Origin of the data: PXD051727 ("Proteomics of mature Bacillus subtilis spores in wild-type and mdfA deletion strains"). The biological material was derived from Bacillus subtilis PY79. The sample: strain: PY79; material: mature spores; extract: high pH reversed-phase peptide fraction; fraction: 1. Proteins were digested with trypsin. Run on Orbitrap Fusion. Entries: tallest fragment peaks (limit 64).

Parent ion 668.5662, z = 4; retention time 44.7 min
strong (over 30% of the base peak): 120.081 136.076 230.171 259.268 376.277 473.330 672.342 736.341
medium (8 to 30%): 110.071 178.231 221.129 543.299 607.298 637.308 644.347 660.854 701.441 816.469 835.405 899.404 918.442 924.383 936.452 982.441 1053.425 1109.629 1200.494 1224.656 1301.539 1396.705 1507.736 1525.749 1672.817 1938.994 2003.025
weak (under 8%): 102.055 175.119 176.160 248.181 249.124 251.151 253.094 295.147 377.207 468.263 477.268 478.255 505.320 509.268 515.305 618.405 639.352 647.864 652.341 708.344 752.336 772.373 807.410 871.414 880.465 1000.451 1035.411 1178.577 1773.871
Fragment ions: 102.06 (immonium E); 110.07 (immonium H); 120.08 (immonium F); 136.08 (immonium Y); 230.17 (whole tag); 376.28 (y1); 377.21 (b1); 473.33 (y2); 478.26 (b2); 543.30 (b3-CH4SO); 607.30 (b3); 660.85 (y9-H2O^2); 672.34 (b4-CH4SO); 708.34 (a4); 736.34 (b4); 835.41 (b5-CH4SO); 871.41 (a5); 899.40 (b5); 936.45 (b6-CH4SO); 982.44 (b6-H2O); 1000.45 (b6); 1507.74 (y11-NH3)
Candidates:
1. [+229.1629]-M[+15.9949]TEEYTFEGDDLRNHDPK[+229.1629], high, 90%
Modified residues: a TMT 6/10/11-plex tag on the N-terminus, oxidation on M1 and a TMT 6/10/11-plex tag on K18
Matched intensity: 48%
Backbone bonds with an ion: 8 of 17
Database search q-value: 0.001
Species: Bacillus subtilis
Order not shown by the fragments: F7-D16